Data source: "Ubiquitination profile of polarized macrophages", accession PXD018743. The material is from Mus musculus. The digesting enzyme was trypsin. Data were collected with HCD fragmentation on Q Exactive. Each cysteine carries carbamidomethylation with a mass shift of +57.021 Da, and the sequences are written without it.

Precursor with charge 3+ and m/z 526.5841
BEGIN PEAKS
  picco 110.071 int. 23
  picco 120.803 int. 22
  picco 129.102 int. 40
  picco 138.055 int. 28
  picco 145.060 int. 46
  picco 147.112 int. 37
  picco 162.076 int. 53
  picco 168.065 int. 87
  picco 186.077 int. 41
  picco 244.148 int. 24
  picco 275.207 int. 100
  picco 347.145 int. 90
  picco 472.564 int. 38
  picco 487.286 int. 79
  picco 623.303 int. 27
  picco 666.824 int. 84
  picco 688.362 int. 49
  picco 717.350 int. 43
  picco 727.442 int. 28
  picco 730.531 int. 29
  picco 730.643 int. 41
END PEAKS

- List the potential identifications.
  1) GSTSK(gg)EGESNPDKK | 99%

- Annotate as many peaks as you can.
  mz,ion
275.207,y2
666.824,y11++
487.286,y4
688.362,y6
145.060,b2
717.350,y12++
129.102,y1-H2O
147.112,y1
623.303,y10++
244.148,y4++